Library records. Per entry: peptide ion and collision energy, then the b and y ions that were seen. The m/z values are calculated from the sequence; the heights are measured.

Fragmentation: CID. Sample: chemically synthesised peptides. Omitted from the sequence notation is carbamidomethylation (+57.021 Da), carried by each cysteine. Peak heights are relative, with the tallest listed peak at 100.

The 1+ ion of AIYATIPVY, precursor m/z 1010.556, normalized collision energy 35
<peaks>
348.192   4 <b3>;
378.202   4 <y3>;
419.229   2 <b4>;
491.286   2 <y4>;
520.277   13 <b5>;
633.361   100 <b6>;
826.435   2 <y7>;
829.482   4 <b8>
</peaks>

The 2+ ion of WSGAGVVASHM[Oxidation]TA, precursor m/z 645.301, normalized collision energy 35
<peaks>
274.119   6 <b2>;
331.140   4 <b3>;
338.138   4 <y3>;
402.177   8 <b4>;
416.205   4 <y8²⁺>;
459.199   6 <b5>;
475.197   10 <y4>;
476.735   6 <b10²⁺>;
508.745   6 <y11²⁺>;
550.253   6 <b11²⁺>;
552.261   10 <y12²⁺>;
558.267   33 <b6>;
562.229   29 <y5>;
600.777   100 <b12²⁺>;
633.266   44 <y6>;
657.336   10 <b7>;
728.373   10 <b8>;
732.334   67 <y7>;
815.405   8 <b9>;
831.403   8 <y8>;
888.424   31 <y9>;
952.464   6 <b10>;
959.461   4 <y10>;
1016.483   33 <y11>;
1099.499   2 <b11>;
1103.515   8 <y12>
</peaks>

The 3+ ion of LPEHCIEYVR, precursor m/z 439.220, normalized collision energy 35
<peaks>
175.119   3 <y1>;
274.187   2 <y2>;
319.142   3 <b5²⁺>;
375.684   4 <b6²⁺>;
420.208   10 <y6²⁺>;
477.246   3 <b4>;
488.737   3 <y7²⁺>;
553.258   9 <y8²⁺>;
566.293   17 <y4>;
601.785   100 <y9²⁺>;
637.276   2 <b5>;
679.377   2 <y5>;
839.408   1 <y6>
</peaks>

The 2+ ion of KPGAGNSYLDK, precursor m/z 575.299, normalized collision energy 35
<peaks>
226.155   17 <b2>;
262.140   13 <y2>;
354.214   4 <b4>;
375.224   8 <y3>;
502.246   6 <b10²⁺>;
511.251   100 <y10²⁺>;
538.287   2 <y4>;
612.310   4 <b7>;
625.319   4 <y5>;
775.373   9 <b8>;
796.384   11 <y7>;
867.421   9 <y8>;
888.457   26 <b9>;
924.442   43 <y9>;
1003.484   40 <b10>;
1021.495   64 <y10>
</peaks>

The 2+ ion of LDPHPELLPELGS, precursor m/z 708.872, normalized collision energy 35
<peaks>
229.118   2 <b2>;
276.155   4 <y3>;
326.171   1 <b3>;
463.230   7 <b4>;
502.251   74 <y5>;
506.777   3 <b9²⁺>;
546.290   1 <y10²⁺>;
560.283   2 <b5>;
571.298   37 <b10²⁺>;
594.817   63 <y11²⁺>;
615.335   17 <y6>;
627.840   68 <b11²⁺>;
652.330   6 <y12²⁺>;
656.351   62 <b12²⁺>;
689.325   1 <b6>;
728.419   8 <y7>;
802.409   16 <b7>;
857.461   1 <y8>;
915.493   100 <b8>;
954.514   8 <y9>;
1012.546   2 <b9>;
1141.589   28 <b10>;
1188.626   3 <y11>;
1254.673   6 <b11>
</peaks>

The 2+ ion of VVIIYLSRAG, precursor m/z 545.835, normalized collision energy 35
<peaks>
199.144   6 <b2>;
303.178   14 <y3>;
312.228   9 <b3>;
390.210   13 <y4>;
425.312   9 <b4>;
446.766   7 <y8²⁺>;
472.800   86 <b8²⁺>;
496.300   3 <y9²⁺>;
503.294   12 <y5>;
508.319   100 <b9²⁺>;
588.376   9 <b5>;
666.357   23 <y6>;
701.460   13 <b6>;
779.441   12 <y7>;
788.492   11 <b7>;
892.525   15 <y8>;
944.593   63 <b8>
</peaks>

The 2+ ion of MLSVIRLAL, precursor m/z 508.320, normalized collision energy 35
<peaks>
203.139   3 <y2>;
245.132   27 <b2>;
316.223   3 <y3>;
332.164   7 <b3>;
342.742   2 <y6²⁺>;
386.258   18 <y7²⁺>;
407.254   6 <b7²⁺>;
431.232   22 <b4>;
442.800   86 <y8²⁺>;
472.324   37 <y4>;
544.316   4 <b5>;
585.408   28 <y5>;
684.477   12 <y6>;
700.417   6 <b6>;
771.509   100 <y7>;
813.502   10 <b7>;
884.539   28 <b8>
</peaks>

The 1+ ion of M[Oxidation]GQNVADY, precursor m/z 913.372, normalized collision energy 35
<peaks>
333.123   4 <b3>;
447.166   10 <b4>;
546.234   80 <b5>;
581.257   6 <y5>;
617.271   48 <b6>;
709.315   5 <y6>;
732.298   100 <b7>;
766.337   1 <y7>
</peaks>

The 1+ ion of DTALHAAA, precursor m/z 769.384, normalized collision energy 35
<peaks>
369.188   13 <y4>;
401.203   1 <b4>;
482.272   4 <y5>;
538.262   36 <b5>;
553.309   3 <y6>;
609.299   100 <b6>;
654.357   9 <y7>;
680.336   88 <b7>
</peaks>

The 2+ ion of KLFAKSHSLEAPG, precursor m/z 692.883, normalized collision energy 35
<peaks>
244.129   3 <y3>;
389.255   1 <b3>;
460.292   2 <b4>;
506.801   1 <b9²⁺>;
571.322   10 <b10²⁺>;
572.293   3 <y11²⁺>;
573.288   1 <y6>;
588.387   6 <b5>;
606.840   100 <b11²⁺>;
628.835   5 <y12²⁺>;
655.367   25 <b12²⁺>;
675.419   8 <b6>;
710.347   2 <y7>;
797.379   4 <y8>;
812.478   5 <b7>;
899.510   2 <b8>;
925.474   2 <y9>;
996.511   3 <y10>;
1012.594   5 <b9>;
1141.636   12 <b10>;
1143.579   5 <y11>;
1212.674   31 <b11>;
1256.663   1 <y12>
</peaks>